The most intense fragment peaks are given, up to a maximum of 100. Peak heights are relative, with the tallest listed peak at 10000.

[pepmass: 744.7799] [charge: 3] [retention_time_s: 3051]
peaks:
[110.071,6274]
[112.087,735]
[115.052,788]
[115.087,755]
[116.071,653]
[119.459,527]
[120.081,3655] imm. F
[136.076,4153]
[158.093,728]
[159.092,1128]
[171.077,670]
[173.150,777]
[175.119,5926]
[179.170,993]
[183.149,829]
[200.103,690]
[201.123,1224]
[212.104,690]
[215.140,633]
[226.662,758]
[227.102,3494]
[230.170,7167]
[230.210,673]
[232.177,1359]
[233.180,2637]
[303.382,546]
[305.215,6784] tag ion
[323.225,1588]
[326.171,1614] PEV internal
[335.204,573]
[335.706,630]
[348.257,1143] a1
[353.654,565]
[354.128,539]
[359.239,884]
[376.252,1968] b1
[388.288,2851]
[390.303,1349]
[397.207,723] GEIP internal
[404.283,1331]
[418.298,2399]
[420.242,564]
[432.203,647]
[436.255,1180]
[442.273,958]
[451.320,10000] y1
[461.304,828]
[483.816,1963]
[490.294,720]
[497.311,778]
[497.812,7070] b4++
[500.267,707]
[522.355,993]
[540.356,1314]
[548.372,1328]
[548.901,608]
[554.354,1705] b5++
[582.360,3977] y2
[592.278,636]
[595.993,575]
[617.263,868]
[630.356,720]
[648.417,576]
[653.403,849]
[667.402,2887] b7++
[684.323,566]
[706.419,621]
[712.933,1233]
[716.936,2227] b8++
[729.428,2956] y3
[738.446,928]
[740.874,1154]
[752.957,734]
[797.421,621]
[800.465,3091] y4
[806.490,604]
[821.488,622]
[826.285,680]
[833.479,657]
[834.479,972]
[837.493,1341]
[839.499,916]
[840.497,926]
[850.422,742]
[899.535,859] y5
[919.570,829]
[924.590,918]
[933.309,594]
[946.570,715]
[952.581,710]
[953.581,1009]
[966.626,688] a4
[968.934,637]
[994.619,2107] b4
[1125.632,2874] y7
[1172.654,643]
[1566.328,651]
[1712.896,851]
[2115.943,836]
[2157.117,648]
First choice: [TMTpro]-AK[TMTpro]GEIPEVAFMK[TMTpro] (near certain)
Precursor mass error: +0.4 ppm
Cleavages seen: 8 of 11
Species: Homo sapiens
Precursor neutral mass: 2231.318 Da
Order taken from the database: K2-E4, P6-E7

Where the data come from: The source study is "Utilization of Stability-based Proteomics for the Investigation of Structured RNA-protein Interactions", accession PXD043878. Derived from Homo sapiens. Recorded for this sample: strain: LNCaP; material: nuclear lysate. The proteins had been digested by trypsin. Fragmentation by HCD; spectra measured on Orbitrap Exploris 480.